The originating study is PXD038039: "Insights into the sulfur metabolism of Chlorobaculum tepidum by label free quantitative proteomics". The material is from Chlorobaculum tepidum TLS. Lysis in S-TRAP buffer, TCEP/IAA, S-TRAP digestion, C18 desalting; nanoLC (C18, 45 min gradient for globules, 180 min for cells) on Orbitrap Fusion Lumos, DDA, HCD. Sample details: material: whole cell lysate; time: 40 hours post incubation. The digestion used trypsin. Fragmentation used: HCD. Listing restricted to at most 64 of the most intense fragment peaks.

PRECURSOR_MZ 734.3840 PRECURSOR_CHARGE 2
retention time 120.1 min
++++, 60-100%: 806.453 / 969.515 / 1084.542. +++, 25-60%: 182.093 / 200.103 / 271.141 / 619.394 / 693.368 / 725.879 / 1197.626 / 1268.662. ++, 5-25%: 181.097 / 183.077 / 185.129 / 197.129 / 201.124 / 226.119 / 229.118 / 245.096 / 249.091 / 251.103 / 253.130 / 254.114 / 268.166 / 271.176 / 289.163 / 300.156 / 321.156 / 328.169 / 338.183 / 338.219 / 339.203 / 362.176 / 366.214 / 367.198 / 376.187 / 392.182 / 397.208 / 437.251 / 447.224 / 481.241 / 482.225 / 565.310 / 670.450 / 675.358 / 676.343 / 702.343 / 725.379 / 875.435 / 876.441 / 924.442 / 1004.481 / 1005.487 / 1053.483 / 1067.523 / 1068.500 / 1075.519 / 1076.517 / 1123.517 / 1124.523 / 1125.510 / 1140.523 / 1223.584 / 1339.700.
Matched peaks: 182.093 -> b2-H2O | 183.077 -> b2-NH3 | 185.129 -> internal AL | 200.103 -> b2 | 201.124 -> internal LD-CO | 229.118 -> internal LD | 253.130 -> b3-H2O | 254.114 -> b3-NH3 | 271.141 -> b3 | 300.156 -> internal ALD | 321.156 -> y2-NH3 | 338.183 -> y2 | 366.214 -> b4-H2O | 367.198 -> b4-NH3 | 392.182 -> internal LDY | 437.251 -> y3 | 481.241 -> b5-H2O | 482.225 -> b5-NH3 | 565.310 -> y4 | 676.343 -> y5-NH3 | 693.368 -> y5 | 725.379 -> parent-H2O 2+ | 725.879 -> parent-H2O 2+ iso1 | 806.453 -> y6 | 969.515 -> y7 | 1067.523 -> y8-NH3 | 1084.542 -> y8 | 1197.626 -> y9 | 1268.662 -> y10 | 1339.700 -> y11
Possible sequences:
- QAALDYIQQVYR (0.99)
Chemical formula: C66H102N18O20
Precursor mass error: +1.1 ppm
From protein: PolyA polymerase family protein (CT0990, Q8KDQ5)
Residues the ladder does not order: Y11-R12